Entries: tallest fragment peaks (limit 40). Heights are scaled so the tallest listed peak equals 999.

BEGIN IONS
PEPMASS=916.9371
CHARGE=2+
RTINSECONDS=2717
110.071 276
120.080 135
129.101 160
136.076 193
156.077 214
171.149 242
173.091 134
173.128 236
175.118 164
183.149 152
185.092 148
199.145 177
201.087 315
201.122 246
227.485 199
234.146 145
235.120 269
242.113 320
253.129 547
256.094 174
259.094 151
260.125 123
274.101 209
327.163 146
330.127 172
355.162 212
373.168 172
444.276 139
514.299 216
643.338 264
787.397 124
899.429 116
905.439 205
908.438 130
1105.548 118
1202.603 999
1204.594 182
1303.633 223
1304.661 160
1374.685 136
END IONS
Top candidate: AEEEATPSIFDEPLER (90%)
PTMs: none
Molecular formula: C79H121N19O31
Calculated mass: 1831.8476 Da
Mass error: +6.6 ppm
Matched intensity: 36%
Bonds covered: 10 of 15
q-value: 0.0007
Protein match: Leiomodin-1 (LMOD1, A4IFK3)
Organism: Bos taurus
Observed mass: 1831.860 Da
Identified fragments: 175.118 [y1] | 514.299 [y4] | 643.338 [y5] | 905.439 [y7] | 1105.548 [y9] | 1202.603 [y10] | 1303.633 [y11] | 1374.685 [y12] | 201.087 [b2] | 330.127 [b3] | 173.091 [a2] | 120.080 [imm(F)]

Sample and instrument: The sample analysed here came from Bos taurus. The sample: strain: Holstein; material: rumen epithelium. The sample was digested using trypsin. Tandem mass spectra were obtained on Q Exactive HF by means of HCD fragmentation.